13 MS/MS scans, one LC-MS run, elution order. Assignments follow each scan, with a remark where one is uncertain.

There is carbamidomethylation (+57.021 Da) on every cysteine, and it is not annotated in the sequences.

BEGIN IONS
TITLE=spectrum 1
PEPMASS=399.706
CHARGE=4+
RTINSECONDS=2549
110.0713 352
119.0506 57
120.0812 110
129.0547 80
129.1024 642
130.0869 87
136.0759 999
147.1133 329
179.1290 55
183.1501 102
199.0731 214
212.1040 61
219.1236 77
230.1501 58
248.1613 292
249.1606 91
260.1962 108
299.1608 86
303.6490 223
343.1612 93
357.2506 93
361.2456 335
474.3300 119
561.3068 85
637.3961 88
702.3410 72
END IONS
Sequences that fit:
#1 KMGTFHYYPNPLK (0.90)
Modifications: none
Elemental formula: C76H110N18O18S
Calculated monoisotopic mass: 1594.7966 Da
Explained intensity: 61%
Measured neutral mass: 1594.795 Da
Peaks accounted for: 110.0713 is Imm-H, 120.0812 is Imm-F, 129.1024 is y1-H2O, 130.0869 is y1-NH3, 136.0759 is Imm-Y, 147.1133 is y1, 179.1290 is y3²⁺, 212.1040 is int. PN, 260.1962 is y2, 343.1612 is b6-NH3²⁺, 357.2506 is y3, 702.3410 is b6
Another precursor seems to contribute: FKGEVYILTK (3+), giving 248.1613 is y2, 361.2456 is y3, 474.3300 is y4, 561.3068 is b5, 637.3961 is y5

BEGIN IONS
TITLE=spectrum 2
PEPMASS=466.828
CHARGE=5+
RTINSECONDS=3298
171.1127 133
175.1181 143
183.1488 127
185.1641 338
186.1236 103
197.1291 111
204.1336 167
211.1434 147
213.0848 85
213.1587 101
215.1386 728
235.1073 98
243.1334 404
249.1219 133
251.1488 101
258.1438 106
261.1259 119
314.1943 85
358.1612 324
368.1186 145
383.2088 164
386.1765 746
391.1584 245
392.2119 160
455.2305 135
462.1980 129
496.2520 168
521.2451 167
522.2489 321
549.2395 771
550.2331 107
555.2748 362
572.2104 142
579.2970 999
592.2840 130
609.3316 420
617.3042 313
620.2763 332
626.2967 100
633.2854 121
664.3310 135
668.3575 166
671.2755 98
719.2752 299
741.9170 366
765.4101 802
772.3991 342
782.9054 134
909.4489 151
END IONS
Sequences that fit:
#1 NRDYAFGFHDDVKPLYSTGK (0.90)
Modifications: none
Elemental formula: C106H152N28O32
Calculated monoisotopic mass: 2329.1127 Da
Explained intensity: 34%
Measured neutral mass: 2329.104 Da
Peaks accounted for: 186.1236 is y2-H2O, 204.1336 is y2, 368.1186 is int. HDD, 383.2088 is y7²⁺, 386.1765 is b3, 392.2119 is y4, 521.2451 is a4, 549.2395 is b4, 555.2748 is y5, 592.2840 is a5, 620.2763 is b5, 668.3575 is y6, 765.4101 is y7

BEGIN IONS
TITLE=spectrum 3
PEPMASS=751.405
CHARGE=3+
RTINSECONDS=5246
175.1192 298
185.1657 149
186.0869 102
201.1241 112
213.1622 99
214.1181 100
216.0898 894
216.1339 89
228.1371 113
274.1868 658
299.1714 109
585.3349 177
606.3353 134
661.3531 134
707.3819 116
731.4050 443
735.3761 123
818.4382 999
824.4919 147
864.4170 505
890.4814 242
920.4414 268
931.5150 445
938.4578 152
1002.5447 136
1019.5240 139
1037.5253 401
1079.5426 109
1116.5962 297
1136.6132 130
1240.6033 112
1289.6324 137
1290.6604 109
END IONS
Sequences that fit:
#1 VSGGLHGVGSSVVNALSTQLDVR (0.90)
Modifications: none
Elemental formula: C95H162N30O33
Calculated monoisotopic mass: 2251.1921 Da
Explained intensity: 63%
Measured neutral mass: 2251.193 Da
Peaks accounted for: 175.1192 is y1, 186.0869 is int. NA, 201.1241 is int. LS, 214.1181 is int. VN, 216.1339 is a3, 274.1868 is y2, 299.1714 is int. NAL, 661.3531 is b15²⁺, 707.3819 is b8, 731.4050 is y6, 818.4382 is y7, 920.4414 is b11-H2O, 931.5150 is y8, 938.4578 is b11, 1002.5447 is y9, 1019.5240 is b12-H2O, 1037.5253 is b12, 1116.5962 is y10, 1136.6132 is b13

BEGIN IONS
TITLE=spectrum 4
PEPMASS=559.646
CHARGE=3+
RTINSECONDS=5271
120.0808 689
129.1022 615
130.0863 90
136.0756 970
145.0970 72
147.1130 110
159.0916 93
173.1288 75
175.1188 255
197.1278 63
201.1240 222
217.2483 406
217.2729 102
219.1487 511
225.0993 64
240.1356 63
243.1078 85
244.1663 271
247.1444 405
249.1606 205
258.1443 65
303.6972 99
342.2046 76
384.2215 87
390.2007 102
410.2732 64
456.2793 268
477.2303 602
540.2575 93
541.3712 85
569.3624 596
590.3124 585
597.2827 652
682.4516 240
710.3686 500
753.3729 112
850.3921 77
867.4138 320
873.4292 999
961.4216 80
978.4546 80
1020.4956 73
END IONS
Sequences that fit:
#1 KVLDIIQNYLSNEK (0.99)
Modifications: none
Elemental formula: C75H125N19O24
Calculated monoisotopic mass: 1675.9145 Da
Explained intensity: 44%
Measured neutral mass: 1675.916 Da
Peaks accounted for: 129.1022 is y1-H2O, 130.0863 is y1-NH3, 136.0756 is Imm-Y, 147.1130 is y1, 258.1443 is y2-H2O, 390.2007 is y3, 456.2793 is b4, 477.2303 is y4, 541.3712 is a5, 569.3624 is b5, 590.3124 is y5, 682.4516 is b6, 753.3729 is y6, 850.3921 is y7-NH3, 867.4138 is y7, 978.4546 is y8-NH3
Another precursor seems to contribute: VFYIGSMFR (2+), giving 175.1188 is y1, 247.1444 is b2, 540.2575 is y4, 597.2827 is y5, 873.4292 is y7, 1020.4956 is y8

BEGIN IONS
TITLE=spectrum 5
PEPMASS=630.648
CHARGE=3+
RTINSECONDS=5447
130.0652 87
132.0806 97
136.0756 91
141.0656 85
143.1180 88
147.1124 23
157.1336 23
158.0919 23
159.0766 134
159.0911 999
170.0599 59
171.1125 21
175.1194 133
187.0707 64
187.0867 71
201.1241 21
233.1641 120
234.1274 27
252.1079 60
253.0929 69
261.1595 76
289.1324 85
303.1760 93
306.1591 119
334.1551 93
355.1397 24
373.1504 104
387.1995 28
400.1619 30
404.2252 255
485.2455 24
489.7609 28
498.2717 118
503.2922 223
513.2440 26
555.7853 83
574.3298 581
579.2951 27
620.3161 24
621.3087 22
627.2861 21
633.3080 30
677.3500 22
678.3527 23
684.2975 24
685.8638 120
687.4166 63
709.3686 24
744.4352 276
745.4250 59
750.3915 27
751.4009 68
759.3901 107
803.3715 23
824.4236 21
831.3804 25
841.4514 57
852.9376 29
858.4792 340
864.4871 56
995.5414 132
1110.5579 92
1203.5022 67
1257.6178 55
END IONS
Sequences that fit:
#1 GEWFLFDHNGIAVTGAR (0.99)
Modifications: none
Elemental formula: C87H124N24O24
Calculated monoisotopic mass: 1888.9220 Da
Explained intensity: 82%
Measured neutral mass: 1888.922 Da
Peaks accounted for: 143.1180 is int. GI-CO, 158.0919 is y1-NH3, 159.0766 is a2, 159.0911 is Imm-W, 171.1125 is int. GI, 175.1194 is y1, 187.0707 is b2, 201.1241 is int. VT, 233.1641 is int. FL-CO, 252.1079 is int. HN, 253.0929 is int. DH, 261.1595 is int. FL, 303.1760 is y3, 306.1591 is int. WF-CO, 334.1551 is int. WF, 355.1397 is b3-H2O, 373.1504 is b3, 387.1995 is y4-NH3, 400.1619 is int. FDH, 404.2252 is y4, 489.7609 is y10-NH3²⁺, 498.2717 is y10²⁺, 503.2922 is y5, 513.2440 is int. LFDH, 555.7853 is y11²⁺, 574.3298 is y6, 620.3161 is y12-H2O²⁺, 633.3080 is b5, 677.3500 is y13-NH3²⁺, 685.8638 is y13²⁺, 687.4166 is y7, 744.4352 is y8, 750.3915 is y14-H2O²⁺, 759.3901 is y14²⁺, 841.4514 is y9-NH3, 858.4792 is y9, 995.5414 is y10, 1110.5579 is y11, 1203.5022 is b10, 1257.6178 is y12

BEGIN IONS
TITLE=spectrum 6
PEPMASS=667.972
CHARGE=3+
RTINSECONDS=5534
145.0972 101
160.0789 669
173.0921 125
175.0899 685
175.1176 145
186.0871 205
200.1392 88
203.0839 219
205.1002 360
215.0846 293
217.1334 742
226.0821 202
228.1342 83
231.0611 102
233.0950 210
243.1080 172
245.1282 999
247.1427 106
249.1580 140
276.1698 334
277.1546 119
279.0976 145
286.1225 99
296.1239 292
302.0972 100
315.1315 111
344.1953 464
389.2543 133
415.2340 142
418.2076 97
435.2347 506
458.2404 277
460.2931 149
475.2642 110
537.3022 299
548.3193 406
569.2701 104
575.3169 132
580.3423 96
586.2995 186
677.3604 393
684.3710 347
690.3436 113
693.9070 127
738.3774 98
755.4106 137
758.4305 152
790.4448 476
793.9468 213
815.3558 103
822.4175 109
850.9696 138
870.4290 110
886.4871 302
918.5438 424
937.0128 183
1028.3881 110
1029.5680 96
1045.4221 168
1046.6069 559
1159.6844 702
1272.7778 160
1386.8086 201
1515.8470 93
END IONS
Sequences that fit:
#1 AMPFVNQNDDDAFKIYN (0.90)
Modifications: none
Elemental formula: C89H128N22O29S
Calculated monoisotopic mass: 2000.8938 Da
Explained intensity: 15%
Measured neutral mass: 2000.894 Da
Peaks accounted for: 175.0899 is a2, 203.0839 is b2, 279.0976 is y2-NH3, 296.1239 is y2, 537.3022 is y4, 684.3710 is y5, 738.3774 is y6-NH3, 755.4106 is y6, 870.4290 is y7
Another precursor seems to contribute: MTANAENILQKLELPYR (3+), giving 175.1176 is y1, 233.0950 is b2, 435.2347 is y3, 548.3193 is y4, 677.3604 is y5, 790.4448 is y6, 918.5438 is y7, 1159.6844 is y9, 1386.8086 is y11, 1515.8470 is y12

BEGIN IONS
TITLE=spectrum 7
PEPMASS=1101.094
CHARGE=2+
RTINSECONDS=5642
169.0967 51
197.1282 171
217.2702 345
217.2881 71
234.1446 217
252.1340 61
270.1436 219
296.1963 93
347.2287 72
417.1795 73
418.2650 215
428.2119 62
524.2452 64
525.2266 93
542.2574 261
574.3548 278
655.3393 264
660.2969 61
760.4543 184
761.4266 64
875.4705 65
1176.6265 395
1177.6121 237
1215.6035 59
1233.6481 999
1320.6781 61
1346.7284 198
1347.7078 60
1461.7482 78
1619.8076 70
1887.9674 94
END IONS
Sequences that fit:
#1 ITVPATSANIGPGFDSVGVALSK (0.90)
Modifications: none
Elemental formula: C98H161N25O32
Calculated monoisotopic mass: 2200.1739 Da
Explained intensity: 68%
Measured neutral mass: 2200.173 Da
Peaks accounted for: 169.0967 is int. PA, 197.1282 is b2-H2O, 234.1446 is y2, 252.1340 is int. PAT-H2O, 270.1436 is int. PAT, 296.1963 is b3-H2O, 347.2287 is y3, 418.2650 is y4, 428.2119 is int. PATSA, 542.2574 is int. PATSAN, 574.3548 is y6, 760.4543 is y8, 1176.6265 is y12, 1233.6481 is y13, 1346.7284 is y14, 1887.9674 is y20

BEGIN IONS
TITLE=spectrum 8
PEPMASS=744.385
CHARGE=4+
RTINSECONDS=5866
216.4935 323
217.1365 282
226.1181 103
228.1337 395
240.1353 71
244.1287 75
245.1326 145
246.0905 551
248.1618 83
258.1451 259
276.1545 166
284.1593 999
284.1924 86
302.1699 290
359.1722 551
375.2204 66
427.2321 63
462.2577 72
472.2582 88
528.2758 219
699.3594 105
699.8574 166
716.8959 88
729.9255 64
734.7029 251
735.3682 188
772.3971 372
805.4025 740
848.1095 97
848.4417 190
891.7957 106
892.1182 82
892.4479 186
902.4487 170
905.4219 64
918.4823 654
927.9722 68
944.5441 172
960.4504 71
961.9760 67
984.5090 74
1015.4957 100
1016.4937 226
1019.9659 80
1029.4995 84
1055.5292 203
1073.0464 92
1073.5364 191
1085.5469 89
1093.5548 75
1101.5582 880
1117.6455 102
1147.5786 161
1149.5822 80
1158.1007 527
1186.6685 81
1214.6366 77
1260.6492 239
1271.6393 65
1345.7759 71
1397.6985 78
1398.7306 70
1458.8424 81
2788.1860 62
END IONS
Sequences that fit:
#1 STLMNIIGLLDRPSSGTYHLSQQSVEK (0.99)
Modifications: none
Elemental formula: C128H212N36O43S
Calculated monoisotopic mass: 2973.5230 Da
Explained intensity: 70%
Measured neutral mass: 2973.511 Da
Peaks accounted for: 217.1365 is int. LM-CO, 228.1337 is int. NI, 245.1326 is int. LM, 246.0905 is int. MN, 258.1451 is y2-H2O, 276.1545 is y2, 284.1593 is b3-H2O, 302.1699 is b3, 359.1722 is int. LMN, 375.2204 is y3, 462.2577 is y4, 472.2582 is int. LMNI, 528.2758 is y9²⁺, 734.7029 is y20³⁺, 772.3971 is y21³⁺, 805.4025 is y7, 848.1095 is y23³⁺, 848.4417 is y23³⁺ 13C, 891.7957 is y24³⁺, 902.4487 is y16²⁺, 918.4823 is y8, 1016.4937 is y18²⁺, 1055.5292 is y9, 1073.0464 is y19²⁺, 1101.5582 is y20²⁺, 1149.5822 is y21-NH3²⁺, 1158.1007 is y21²⁺, 1214.6366 is y22²⁺

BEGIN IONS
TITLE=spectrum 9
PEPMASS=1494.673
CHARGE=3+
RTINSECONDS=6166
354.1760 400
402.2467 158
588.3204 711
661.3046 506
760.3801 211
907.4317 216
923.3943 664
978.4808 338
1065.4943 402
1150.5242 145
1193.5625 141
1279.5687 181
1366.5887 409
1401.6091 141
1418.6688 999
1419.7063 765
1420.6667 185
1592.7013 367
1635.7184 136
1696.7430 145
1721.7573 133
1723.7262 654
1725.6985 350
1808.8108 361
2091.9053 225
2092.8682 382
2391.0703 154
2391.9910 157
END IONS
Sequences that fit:
#1 RQNFDFDLNESPEMPAAEPQQTQSSSEPQQSAFGDWNLR (0.90)
Modifications: none
Elemental formula: C191H281N55O69S
Calculated monoisotopic mass: 4480.9891 Da
Explained intensity: 77%
Measured neutral mass: 4480.997 Da
Peaks accounted for: 354.1760 is int. PQQ, 402.2467 is y3, 588.3204 is y4, 661.3046 is b5, 760.3801 is y6, 907.4317 is y7, 923.3943 is b7, 978.4808 is y8, 1065.4943 is y9, 1150.5242 is b9, 1193.5625 is y10, 1279.5687 is b10, 1366.5887 is b11, 1418.6688 is y12, 1592.7013 is b13, 1721.7573 is y15, 1723.7262 is b14, 1808.8108 is y16, 2091.9053 is b18, 2391.0703 is y21

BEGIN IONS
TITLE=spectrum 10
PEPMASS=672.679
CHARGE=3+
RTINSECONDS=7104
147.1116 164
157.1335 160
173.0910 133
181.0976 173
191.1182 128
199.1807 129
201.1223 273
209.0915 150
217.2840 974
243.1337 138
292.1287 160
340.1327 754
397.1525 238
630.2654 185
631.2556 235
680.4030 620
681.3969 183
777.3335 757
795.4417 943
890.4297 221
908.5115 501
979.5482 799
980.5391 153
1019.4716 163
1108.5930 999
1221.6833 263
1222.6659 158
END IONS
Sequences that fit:
#1 QPMGYAFIEALDTYIRK (0.90)
Modifications: none
Elemental formula: C93H142N22O26S
Calculated monoisotopic mass: 2015.0186 Da
Explained intensity: 61%
Measured neutral mass: 2015.015 Da
Peaks accounted for: 147.1116 is y1, 209.0915 is b2-NH3, 243.1337 is int. IE, 292.1287 is int. GYA, 340.1327 is b3-NH3, 397.1525 is b4-NH3, 630.2654 is b6-H2O, 631.2556 is b6-NH3, 680.4030 is y5, 777.3335 is b7-H2O, 908.5115 is y7, 979.5482 is y8, 1108.5930 is y9, 1221.6833 is y10

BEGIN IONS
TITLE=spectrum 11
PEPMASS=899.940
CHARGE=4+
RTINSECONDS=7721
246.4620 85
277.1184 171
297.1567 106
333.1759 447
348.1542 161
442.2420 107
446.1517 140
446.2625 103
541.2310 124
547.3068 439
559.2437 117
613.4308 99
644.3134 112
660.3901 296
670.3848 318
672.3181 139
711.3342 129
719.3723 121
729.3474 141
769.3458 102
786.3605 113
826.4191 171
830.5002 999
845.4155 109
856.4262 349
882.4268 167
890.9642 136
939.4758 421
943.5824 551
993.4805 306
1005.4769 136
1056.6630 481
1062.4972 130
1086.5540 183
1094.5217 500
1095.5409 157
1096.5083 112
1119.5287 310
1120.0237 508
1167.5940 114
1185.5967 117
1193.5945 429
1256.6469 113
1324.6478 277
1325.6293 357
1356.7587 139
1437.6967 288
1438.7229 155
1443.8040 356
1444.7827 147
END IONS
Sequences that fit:
#1 NSEDLLNLFEAINNDDQTILMVTHSANAASHAK (0.90)
Modifications: none
Elemental formula: C152H242N44O55S
Calculated monoisotopic mass: 3595.7213 Da
Explained intensity: 41%
Measured neutral mass: 3595.731 Da
Peaks accounted for: 348.1542 is int. FEA, 442.2420 is y4, 446.1517 is b4, 541.2310 is b5-H2O, 559.2437 is b5, 672.3181 is b6, 719.3723 is y14²⁺, 769.3458 is b7-NH3, 786.3605 is b7, 826.4191 is y16²⁺, 856.4262 is y9, 882.4268 is b8-NH3, 939.4758 is y18-NH3²⁺, 993.4805 is y10, 1005.4769 is y19²⁺, 1062.4972 is y20²⁺, 1094.5217 is y11, 1119.5287 is y21²⁺, 1120.0237 is y21²⁺ 13C, 1193.5945 is y12, 1324.6478 is y13

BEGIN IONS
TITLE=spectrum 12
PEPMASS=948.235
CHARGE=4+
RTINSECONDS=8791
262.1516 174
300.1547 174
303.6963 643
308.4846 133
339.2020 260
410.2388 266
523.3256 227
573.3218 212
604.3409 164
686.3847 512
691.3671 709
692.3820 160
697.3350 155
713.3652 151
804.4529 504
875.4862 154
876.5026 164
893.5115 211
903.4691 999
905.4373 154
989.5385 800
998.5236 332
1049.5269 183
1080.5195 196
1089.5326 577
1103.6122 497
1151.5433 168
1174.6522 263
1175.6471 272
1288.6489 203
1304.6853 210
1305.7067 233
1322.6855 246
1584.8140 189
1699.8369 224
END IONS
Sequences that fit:
#1 APQILYAGNSISSNYLADLVDYVADKDFSVNVISK (0.60)
Measured neutral mass: 3788.911 Da
Peaks accounted for: 300.1547 is int. LAD, 339.2020 is int. PQI, 410.2388 is b4, 523.3256 is b5, 686.3847 is b6, 875.4862 is y8-H2O, 893.5115 is y8, 1049.5269 is y19²⁺, 1304.6853 is y12-H2O, 1322.6855 is y12, 1584.8140 is y14, 1699.8369 is y15

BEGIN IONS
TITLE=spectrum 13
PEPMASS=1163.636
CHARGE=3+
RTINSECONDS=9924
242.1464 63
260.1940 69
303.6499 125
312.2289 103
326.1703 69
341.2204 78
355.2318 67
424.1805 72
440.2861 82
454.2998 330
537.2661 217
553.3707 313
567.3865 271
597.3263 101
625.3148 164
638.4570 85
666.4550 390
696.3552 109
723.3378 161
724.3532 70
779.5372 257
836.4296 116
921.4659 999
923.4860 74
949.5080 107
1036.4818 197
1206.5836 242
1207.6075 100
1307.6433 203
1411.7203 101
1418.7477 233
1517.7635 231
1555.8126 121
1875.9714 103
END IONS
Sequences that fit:
#1 VIVIGALIPNPDIWILDEPLTGLDPQASYDLK (0.90)
Modifications: none
Elemental formula: C163H258N36O48
Calculated monoisotopic mass: 3487.8854 Da
Explained intensity: 66%
Measured neutral mass: 3487.886 Da
Peaks accounted for: 260.1940 is y2, 312.2289 is b3, 326.1703 is int. PDI, 341.2204 is int. VIGA, 355.2318 is int. IGAL, 424.1805 is int. PNPD, 537.2661 is int. PNPDI, 553.3707 is b6, 597.3263 is int. PLTGLD, 625.3148 is y5, 638.4570 is a7, 666.4550 is b7, 696.3552 is y6, 779.5372 is b8, 921.4659 is y8, 1036.4818 is y9, 1206.5836 is y11, 1307.6433 is y12, 1517.7635 is y14

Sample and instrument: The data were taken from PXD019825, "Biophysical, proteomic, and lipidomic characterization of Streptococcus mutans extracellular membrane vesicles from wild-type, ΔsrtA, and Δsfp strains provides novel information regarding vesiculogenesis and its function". The sample was obtained from Streptococcus mutans serotype C. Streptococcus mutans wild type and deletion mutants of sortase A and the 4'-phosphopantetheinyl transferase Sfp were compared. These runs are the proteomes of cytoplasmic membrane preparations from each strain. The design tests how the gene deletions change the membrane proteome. Experimental condition: material: cytoplasmic membrane; medium: Terleckyj defined medium; genotype: srtA deletion. Digestion enzyme: trypsin. MS instrument: Q Exactive HF.